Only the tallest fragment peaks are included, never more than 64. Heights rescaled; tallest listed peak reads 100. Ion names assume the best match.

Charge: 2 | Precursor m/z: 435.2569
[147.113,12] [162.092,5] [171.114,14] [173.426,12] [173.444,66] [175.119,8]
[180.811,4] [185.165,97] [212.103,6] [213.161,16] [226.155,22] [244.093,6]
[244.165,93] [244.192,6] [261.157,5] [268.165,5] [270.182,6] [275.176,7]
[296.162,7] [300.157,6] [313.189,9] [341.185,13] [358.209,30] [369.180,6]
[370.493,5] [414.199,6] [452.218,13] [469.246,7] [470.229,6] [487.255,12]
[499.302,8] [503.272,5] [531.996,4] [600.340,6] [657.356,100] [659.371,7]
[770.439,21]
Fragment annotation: 147.113: y1, 244.165: y2, 358.209: y3, 487.255: y4, 600.340: y5, 657.356: y6, 770.439: y7, 213.161: b2, 270.182: b3, 226.155: y2-H2O, 341.185: y3-NH3, 469.246: y4-H2O, 470.229: y4-NH3, 185.165: a2, 171.114: int(LG), 212.103: int(NP), 244.093: int(EN), 300.157: int(GLE), 414.199: int(GLEN)
ID: VLGLENPK 99%
Mods: none; Calculated mass: 868.5018 Da; Error: -3.0 ppm; Matched intensity: 73%

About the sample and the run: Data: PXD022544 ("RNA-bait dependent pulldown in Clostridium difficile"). Species: Clostridioides difficile 630. Digestion enzyme: trypsin. Acquisition: HCD on Orbitrap Fusion.